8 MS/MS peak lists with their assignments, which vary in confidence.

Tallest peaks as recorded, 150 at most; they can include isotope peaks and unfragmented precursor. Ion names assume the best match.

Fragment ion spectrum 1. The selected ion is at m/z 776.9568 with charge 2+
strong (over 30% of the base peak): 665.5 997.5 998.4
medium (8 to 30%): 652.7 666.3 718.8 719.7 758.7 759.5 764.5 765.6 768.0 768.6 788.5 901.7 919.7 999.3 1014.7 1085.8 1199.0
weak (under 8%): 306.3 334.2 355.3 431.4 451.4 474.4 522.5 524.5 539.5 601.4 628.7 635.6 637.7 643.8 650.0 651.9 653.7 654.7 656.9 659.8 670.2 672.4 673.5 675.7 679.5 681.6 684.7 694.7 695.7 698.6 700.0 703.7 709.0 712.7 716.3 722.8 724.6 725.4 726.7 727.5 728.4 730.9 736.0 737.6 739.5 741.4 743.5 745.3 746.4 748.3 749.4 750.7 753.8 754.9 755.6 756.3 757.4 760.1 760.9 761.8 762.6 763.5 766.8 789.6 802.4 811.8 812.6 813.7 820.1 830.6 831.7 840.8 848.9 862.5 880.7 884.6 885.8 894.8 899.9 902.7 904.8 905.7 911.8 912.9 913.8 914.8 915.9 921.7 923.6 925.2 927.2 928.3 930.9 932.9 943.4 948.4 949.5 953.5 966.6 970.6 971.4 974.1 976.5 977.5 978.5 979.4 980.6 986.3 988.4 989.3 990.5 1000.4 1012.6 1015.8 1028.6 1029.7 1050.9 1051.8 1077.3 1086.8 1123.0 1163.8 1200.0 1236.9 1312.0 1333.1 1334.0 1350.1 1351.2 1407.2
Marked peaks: 522.5 b5-NH3, 539.5 b5, 635.6 b6-NH3, 652.7 b6, 653.7 b6 isotope, 673.5 y6, 768.0 precursor-H2O++, 788.5 y7, 789.6 y7 isotope, 880.7 b8, 901.7 y8, 902.7 y8 isotope, 1014.7 y9, 1015.8 y9 isotope, 1085.8 y10, 1086.8 y10 isotope, 1123.0 b10, 1199.0 y11, 1200.0 y11 isotope, 1312.0 y12, 1350.1 b12, 1351.2 b12 isotope
Likeliest peptide: QLILAILDNQNLGK, probability 0.99
Precursor error: +0.4 ppm
Explained intensity: 20%

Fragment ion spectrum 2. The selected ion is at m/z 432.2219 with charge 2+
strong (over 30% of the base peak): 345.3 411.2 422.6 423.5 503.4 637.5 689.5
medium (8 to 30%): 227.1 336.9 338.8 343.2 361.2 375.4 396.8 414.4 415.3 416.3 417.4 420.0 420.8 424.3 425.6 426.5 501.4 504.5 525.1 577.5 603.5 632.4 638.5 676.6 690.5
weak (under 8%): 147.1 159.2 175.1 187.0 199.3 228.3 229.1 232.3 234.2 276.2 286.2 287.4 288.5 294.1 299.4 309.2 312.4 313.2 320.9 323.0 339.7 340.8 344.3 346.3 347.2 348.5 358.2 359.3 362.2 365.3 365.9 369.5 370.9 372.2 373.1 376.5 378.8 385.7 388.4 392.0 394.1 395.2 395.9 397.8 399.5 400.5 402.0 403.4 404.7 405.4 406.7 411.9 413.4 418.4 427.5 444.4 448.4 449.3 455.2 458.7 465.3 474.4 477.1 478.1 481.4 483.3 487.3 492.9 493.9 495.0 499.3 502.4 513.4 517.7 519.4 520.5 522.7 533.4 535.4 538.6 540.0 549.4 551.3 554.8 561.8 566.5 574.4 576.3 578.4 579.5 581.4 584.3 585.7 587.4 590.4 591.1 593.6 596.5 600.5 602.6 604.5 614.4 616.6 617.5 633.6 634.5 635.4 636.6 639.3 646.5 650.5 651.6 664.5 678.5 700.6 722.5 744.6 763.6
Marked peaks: 159.2 imm. W, 232.3 y2, 343.2 b3-H2O, 345.3 y3, 361.2 b3, 362.2 b3 isotope, 416.3 y4, 423.5 precursor-H2O++, 503.4 y5, 504.5 y5 isotope, 632.4 b6, 633.6 b6 isotope, 689.5 y6, 690.5 y6 isotope
Likeliest peptide: SSWSAIGR, probability 0.99
Precursor error: -0.5 ppm
Explained intensity: 30%

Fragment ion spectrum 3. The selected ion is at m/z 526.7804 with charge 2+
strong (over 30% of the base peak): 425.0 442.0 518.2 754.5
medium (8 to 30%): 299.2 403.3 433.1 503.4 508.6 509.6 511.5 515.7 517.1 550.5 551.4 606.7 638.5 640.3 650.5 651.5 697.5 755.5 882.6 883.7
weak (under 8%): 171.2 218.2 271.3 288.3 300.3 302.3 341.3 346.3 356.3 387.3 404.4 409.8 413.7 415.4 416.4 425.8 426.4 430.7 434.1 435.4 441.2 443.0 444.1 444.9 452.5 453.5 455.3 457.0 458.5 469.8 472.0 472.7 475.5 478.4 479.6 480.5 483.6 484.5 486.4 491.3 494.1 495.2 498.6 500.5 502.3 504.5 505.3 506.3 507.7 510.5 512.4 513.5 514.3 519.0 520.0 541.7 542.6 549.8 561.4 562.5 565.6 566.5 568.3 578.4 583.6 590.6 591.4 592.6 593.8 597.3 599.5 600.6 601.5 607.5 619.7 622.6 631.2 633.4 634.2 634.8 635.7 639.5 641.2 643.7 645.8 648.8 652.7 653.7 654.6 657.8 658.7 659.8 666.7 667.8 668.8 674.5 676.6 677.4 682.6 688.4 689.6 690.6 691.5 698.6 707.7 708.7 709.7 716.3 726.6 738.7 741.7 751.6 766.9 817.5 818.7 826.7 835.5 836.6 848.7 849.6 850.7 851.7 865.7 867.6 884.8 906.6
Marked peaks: 171.2 b2, 299.2 b3, 356.3 b4, 403.3 y4, 404.4 y4 isotope, 442.0 y8++, 486.4 b5-NH3, 503.4 b5, 518.2 precursor-H2O++, 550.5 y5, 551.4 y5 isotope, 650.5 b6, 689.6 b7-H2O, 697.5 y6, 698.6 y6 isotope, 754.5 y7, 755.5 y7 isotope, 835.5 b8, 836.6 b8 isotope, 882.6 y8, 883.7 y8 isotope, 906.6 b9
Likeliest peptide: GIQGFFGQAK, probability 0.99
Precursor error: +1.1 ppm
Explained intensity: 44%

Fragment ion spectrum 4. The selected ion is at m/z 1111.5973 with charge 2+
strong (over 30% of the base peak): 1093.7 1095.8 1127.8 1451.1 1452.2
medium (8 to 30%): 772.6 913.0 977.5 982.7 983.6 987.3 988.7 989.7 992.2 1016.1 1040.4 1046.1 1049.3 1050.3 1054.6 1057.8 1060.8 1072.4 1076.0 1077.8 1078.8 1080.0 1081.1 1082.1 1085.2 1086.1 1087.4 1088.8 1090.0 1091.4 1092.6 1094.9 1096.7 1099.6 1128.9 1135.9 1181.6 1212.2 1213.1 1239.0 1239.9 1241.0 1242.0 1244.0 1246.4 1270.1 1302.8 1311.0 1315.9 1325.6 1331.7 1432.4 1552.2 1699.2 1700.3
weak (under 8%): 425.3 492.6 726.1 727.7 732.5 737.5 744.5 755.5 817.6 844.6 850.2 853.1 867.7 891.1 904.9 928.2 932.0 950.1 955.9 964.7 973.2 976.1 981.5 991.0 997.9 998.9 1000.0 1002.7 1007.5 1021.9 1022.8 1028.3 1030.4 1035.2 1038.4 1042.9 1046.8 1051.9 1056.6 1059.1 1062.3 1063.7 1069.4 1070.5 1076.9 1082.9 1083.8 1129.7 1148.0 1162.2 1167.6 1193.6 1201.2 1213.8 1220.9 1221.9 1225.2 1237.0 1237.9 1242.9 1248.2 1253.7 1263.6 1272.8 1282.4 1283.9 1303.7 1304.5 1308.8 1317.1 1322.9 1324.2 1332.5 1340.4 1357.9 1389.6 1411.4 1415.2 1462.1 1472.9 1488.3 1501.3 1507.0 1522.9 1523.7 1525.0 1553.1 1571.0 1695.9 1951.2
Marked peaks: 726.1 y14++, 744.5 a6, 755.5 b6-NH3, 772.6 b6, 850.2 y16++, 964.7 b8-H2O, 973.2 y18++, 982.7 b8, 983.6 b8 isotope, 1077.8 b9-H2O, 1078.8 b9-NH3, 1095.8 b9, 1096.7 b9 isotope, 1127.8 y11, 1128.9 y11 isotope, 1241.0 y12, 1242.0 y12 isotope, 1451.1 y14, 1452.2 y14 isotope, 1462.1 b13-H2O, 1552.2 y15, 1553.1 y15 isotope, 1699.2 y16, 1700.3 y16 isotope, 1951.2 b18
Likeliest peptide: NYFVFTPLLPSVTAGTLEPR, probability 0.90
Precursor error: +0.8 ppm
Explained intensity: 33%

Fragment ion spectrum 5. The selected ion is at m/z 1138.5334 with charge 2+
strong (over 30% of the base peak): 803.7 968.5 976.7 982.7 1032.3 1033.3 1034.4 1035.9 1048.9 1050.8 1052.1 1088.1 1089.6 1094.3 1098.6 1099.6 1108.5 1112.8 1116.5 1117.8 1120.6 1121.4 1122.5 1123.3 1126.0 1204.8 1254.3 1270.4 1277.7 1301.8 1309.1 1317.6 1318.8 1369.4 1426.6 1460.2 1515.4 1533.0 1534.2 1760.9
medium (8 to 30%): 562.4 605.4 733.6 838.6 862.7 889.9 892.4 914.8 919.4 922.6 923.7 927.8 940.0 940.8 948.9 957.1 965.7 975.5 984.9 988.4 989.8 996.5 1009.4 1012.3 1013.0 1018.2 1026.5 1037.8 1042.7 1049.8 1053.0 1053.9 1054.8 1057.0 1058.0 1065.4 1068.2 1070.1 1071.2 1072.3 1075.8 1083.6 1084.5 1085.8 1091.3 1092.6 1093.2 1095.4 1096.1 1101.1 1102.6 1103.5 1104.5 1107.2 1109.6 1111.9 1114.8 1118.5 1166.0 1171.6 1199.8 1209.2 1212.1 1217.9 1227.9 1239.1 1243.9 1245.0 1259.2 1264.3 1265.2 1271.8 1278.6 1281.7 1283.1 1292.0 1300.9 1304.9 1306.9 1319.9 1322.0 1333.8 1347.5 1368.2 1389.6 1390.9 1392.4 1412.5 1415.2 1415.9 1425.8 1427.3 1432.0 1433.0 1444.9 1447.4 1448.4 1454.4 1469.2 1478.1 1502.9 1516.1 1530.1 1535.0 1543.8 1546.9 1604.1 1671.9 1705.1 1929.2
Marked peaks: 605.4 y7, 733.6 y8, 862.7 y9, 976.7 y10, 1054.8 b10-H2O, 1089.6 y11, 1204.8 y12, 1300.9 b12, 1318.8 y13, 1319.9 y13 isotope, 1432.0 y14, 1433.0 y14 isotope, 1533.0 y15, 1534.2 y15 isotope, 1543.8 b14, 1604.1 y16, 1671.9 b15, 1705.1 y17, 1929.2 b18
Likeliest peptide: DLEDVTATLNDLNEQGAEGSGK, probability 0.90
Precursor error: +3.1 ppm
Explained intensity: 15%

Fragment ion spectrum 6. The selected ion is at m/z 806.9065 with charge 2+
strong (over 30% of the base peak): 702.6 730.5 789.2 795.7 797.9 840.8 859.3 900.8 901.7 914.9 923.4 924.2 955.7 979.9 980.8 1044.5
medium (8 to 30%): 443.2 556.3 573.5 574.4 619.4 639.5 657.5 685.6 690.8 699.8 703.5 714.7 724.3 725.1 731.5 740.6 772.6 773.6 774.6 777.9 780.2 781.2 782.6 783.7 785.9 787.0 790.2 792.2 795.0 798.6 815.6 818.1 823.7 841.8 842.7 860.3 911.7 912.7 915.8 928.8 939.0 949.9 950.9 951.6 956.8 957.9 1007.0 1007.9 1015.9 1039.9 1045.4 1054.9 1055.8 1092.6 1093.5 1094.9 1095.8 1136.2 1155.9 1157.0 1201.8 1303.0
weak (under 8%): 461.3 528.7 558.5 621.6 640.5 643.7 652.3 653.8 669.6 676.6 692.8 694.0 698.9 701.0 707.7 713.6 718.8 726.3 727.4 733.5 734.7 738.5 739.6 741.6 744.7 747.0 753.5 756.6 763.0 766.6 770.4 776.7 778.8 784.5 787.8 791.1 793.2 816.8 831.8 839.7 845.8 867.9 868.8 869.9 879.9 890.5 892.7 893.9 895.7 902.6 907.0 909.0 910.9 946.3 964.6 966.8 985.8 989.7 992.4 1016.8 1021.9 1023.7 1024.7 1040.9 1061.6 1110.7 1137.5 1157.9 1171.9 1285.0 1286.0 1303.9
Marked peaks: 797.9 precursor-H2O++, 900.8 y8, 901.7 y8 isotope, 923.4 b7, 924.2 b7 isotope
Likeliest peptide: YFTWDPITFPTPK, probability 0.60; anything else, probability 0.40

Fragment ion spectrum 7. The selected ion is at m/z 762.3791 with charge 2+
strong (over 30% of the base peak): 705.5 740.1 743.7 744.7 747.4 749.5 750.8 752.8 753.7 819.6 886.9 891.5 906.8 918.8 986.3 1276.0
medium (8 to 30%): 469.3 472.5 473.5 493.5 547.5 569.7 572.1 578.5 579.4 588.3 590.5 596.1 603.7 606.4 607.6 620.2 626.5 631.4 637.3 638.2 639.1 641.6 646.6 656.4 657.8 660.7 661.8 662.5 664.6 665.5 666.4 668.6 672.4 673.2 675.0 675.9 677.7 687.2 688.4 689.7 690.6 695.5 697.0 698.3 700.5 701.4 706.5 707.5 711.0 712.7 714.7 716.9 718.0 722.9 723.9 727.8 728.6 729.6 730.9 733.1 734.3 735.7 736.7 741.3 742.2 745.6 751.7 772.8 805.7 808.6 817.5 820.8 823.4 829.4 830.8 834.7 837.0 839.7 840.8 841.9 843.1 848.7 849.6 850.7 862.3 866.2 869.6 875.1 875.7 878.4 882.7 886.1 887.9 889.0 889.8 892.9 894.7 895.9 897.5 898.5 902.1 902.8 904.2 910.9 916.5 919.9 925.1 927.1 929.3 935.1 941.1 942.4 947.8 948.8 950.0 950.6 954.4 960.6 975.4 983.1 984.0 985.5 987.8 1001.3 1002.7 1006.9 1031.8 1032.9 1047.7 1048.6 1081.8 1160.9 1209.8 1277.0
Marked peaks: 606.4 b5, 690.6 y6, 705.5 b6, 706.5 b6 isotope, 819.6 y7, 820.8 y7 isotope, 918.8 y8, 919.9 y8 isotope, 1031.8 y9, 1032.9 y9 isotope, 1276.0 y11, 1277.0 y11 isotope
Likeliest peptide: TM[+15.9949]DEIVESTEILK, probability 0.90
Precursor error: +0.0 ppm
Explained intensity: 12%

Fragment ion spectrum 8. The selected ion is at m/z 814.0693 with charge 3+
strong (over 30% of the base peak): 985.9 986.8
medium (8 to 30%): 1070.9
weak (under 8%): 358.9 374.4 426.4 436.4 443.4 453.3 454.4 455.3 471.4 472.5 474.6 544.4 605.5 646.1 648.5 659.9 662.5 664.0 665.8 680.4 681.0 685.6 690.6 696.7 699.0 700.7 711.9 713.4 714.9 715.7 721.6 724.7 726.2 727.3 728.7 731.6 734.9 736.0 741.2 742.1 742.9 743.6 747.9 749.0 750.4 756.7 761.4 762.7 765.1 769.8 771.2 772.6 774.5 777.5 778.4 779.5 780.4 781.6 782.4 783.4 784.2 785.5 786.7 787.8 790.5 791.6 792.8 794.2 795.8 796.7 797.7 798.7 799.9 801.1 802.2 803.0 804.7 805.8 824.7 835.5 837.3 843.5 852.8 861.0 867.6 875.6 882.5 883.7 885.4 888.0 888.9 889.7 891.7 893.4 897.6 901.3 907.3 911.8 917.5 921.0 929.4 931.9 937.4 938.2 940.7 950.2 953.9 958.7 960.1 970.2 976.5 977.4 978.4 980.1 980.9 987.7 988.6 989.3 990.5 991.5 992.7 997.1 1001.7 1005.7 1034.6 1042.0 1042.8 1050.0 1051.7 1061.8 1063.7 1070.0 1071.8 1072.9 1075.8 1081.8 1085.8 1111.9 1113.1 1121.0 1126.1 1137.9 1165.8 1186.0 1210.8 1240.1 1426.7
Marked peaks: 471.4 b5, 472.5 b5 isotope, 680.4 b13++, 985.9 y17++, 1070.9 y19++
Likeliest peptide: SNVGLPPPEVQLQNM[+15.9949]M[+15.9949]EGLAQR, probability 0.90
Precursor error: -1.0 ppm
Explained intensity: 29%

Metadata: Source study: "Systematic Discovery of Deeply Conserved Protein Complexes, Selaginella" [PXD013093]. Organism: Selaginella moellendorffii. The peptides come from proteins digested with trypsin. The experiment used Orbitrap Fusion Lumos as its mass spectrometer. MS2 resolution: low (0.5 m/z tolerance).